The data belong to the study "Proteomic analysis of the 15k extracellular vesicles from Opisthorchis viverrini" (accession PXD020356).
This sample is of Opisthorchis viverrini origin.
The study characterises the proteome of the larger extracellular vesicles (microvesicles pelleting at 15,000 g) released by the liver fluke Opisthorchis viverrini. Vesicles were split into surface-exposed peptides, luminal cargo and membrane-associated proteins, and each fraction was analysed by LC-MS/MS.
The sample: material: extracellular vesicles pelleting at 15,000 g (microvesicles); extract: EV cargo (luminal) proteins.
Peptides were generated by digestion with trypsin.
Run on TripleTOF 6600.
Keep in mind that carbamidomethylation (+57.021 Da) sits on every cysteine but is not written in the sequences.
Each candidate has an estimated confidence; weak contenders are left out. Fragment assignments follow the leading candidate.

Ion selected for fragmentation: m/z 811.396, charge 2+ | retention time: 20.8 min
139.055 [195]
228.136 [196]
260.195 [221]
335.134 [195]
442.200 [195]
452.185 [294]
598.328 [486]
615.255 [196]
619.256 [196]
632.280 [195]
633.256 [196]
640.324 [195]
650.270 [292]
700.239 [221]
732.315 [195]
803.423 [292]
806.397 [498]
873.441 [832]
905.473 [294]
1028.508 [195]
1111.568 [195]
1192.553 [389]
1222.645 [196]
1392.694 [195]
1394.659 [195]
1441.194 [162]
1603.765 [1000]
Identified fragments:
228.136  b2
598.328  y6
632.280  b6-H2O
633.256  b6-NH3
640.324  y12++
650.270  b6
732.315  b7-NH3
873.441  y8
1222.645  y11
1394.659  y13
Best match: QVDGSYVFQGGSIHK [90%]
Modified residues: none
Elemental formula: C72H108N20O23
Explained intensity: 38%
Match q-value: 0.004
Taxon: Opisthorchis viverrini
Residues the ladder does not order: Q1-V2, S5-Y6, F8-Q9, G10-K15